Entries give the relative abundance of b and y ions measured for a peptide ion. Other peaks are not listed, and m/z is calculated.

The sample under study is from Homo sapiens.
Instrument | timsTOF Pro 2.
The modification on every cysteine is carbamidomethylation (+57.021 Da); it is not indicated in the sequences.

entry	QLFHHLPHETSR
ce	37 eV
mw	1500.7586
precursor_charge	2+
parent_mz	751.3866
| MZ | Relative | ion |
| ----- | ----- | ----- |
| 363.199 | 14 | y3 |
| 526.277 | 15 | b4 |
| 629.300 | 59 | y5 |
| 726.353 | 72 | y6 |
| 776.420 | 88 | b6 |
| 839.437 | 100 | y7 |
| 1113.555 | 31 | y9 |

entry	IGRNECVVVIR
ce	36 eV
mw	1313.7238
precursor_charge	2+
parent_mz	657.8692
| MZ | Relative | ion |
| ----- | ----- | ----- |
| 288.203 | 55 | y2 |
| 327.214 | 35 | b3 |
| 387.271 | 14 | y3 |
| 441.257 | 87 | b4 |
| 486.340 | 43 | y4 |
| 570.299 | 13 | b5 |
| 585.408 | 13 | y5 |
| 730.330 | 50 | b6 |
| 745.439 | 40 | y6 |
| 829.398 | 56 | b7 |
| 874.482 | 100 | y7 |
| 928.467 | 65 | b8 |
| 988.524 | 49 | y8 |
| 1027.535 | 46 | b9 |
| 1140.619 | 12 | b10 |

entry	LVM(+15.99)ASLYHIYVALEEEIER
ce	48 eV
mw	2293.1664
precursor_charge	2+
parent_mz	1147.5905
| MZ | Relative | ion |
| ----- | ----- | ----- |
| 304.162 | 80 | y2 |
| 546.288 | 33 | y4 |
| 631.348 | 44 | b6 |
| 804.373 | 53 | y6 |
| 931.471 | 100 | b8 |
| 988.495 | 24 | y8 |
| 1044.555 | 22 | b9 |
| 1087.563 | 51 | y9 |
| 1207.618 | 24 | b10 |
| 1250.626 | 44 | y10 |
| 1363.710 | 96 | y11 |
| 1500.769 | 47 | y12 |
| 1663.833 | 24 | y13 |

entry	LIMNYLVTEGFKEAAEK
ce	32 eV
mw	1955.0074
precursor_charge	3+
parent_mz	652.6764
| MZ | Relative | ion |
| ----- | ----- | ----- |
| 358.216 | 28 | b3 |
| 418.230 | 36 | y4 |
| 547.272 | 31 | y5 |
| 555.277 | 19 | y10^2 |
| 604.812 | 19 | y11^2 |
| 661.354 | 14 | y12^2 |
| 675.367 | 100 | y6 |
| 742.885 | 27 | y13^2 |
| 799.907 | 14 | y14^2 |
| 822.436 | 7 | y7 |
| 865.427 | 37 | y15^2 |
| 879.457 | 42 | y8 |
| 1008.500 | 7 | y9 |
| 1109.547 | 36 | y10 |
| 1208.616 | 93 | y11 |

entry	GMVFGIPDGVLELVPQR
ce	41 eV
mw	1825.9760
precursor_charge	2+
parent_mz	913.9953
| MZ | Relative | ion |
| ----- | ----- | ----- |
| 288.138 | 27 | b3 |
| 400.230 | 86 | y3 |
| 435.206 | 31 | b4 |
| 492.228 | 79 | b5 |
| 499.299 | 45 | y4 |
| 605.312 | 61 | b6 |
| 612.383 | 12 | y5 |
| 741.425 | 12 | y6 |
| 854.509 | 100 | y7 |
| 1010.599 | 48 | y9 |
| 1125.626 | 45 | y10 |
| 1222.679 | 69 | y11 |
| 1392.785 | 15 | y13 |

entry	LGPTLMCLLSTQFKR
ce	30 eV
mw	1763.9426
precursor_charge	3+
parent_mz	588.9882
| MZ | Relative | ion |
| ----- | ----- | ----- |
| 303.214 | 4 | y2 |
| 340.198 | 23 | y5^2 |
| 369.213 | 26 | b4 |
| 383.714 | 3 | y6^2 |
| 440.256 | 4 | y7^2 |
| 450.282 | 11 | y3 |
| 482.297 | 11 | b5 |
| 496.798 | 28 | y8^2 |
| 576.813 | 53 | y9^2 |
| 578.341 | 8 | y4 |
| 613.338 | 3 | b6 |
| 642.334 | 52 | y10^2 |
| 679.389 | 53 | y5 |
| 698.876 | 31 | y11^2 |
| 749.399 | 27 | y12^2 |
| 766.421 | 100 | y6 |
| 773.368 | 8 | b7 |
| 797.926 | 36 | y13^2 |
| 826.437 | 33 | y14^2 |
| 879.505 | 50 | y7 |
| 992.589 | 23 | y8 |
| 1152.619 | 39 | y9 |
| 1283.660 | 18 | y10 |
| 1396.744 | 10 | y11 |

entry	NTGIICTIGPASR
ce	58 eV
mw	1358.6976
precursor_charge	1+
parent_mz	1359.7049
| MZ | Relative | ion |
| ----- | ----- | ----- |
| 386.203 | 63 | b4 |
| 487.262 | 100 | y5 |
| 499.287 | 14 | b5 |
| 701.394 | 99 | y7 |
| 861.425 | 68 | y8 |

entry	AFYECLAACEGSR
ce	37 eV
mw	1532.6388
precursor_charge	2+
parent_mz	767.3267
| MZ | Relative | ion |
| ----- | ----- | ----- |
| 219.113 | 14 | b2 |
| 262.151 | 7 | y2 |
| 319.172 | 21 | y3 |
| 382.176 | 19 | b3 |
| 448.215 | 15 | y4 |
| 511.219 | 32 | b4 |
| 608.246 | 70 | y5 |
| 671.249 | 3 | b5 |
| 679.283 | 100 | y6 |
| 750.320 | 97 | y7 |
| 784.333 | 4 | b6 |
| 855.371 | 17 | b7 |
| 863.404 | 30 | y8 |
| 926.408 | 16 | b8 |
| 1023.435 | 37 | y9 |
| 1152.477 | 13 | y10 |
| 1315.541 | 21 | y11 |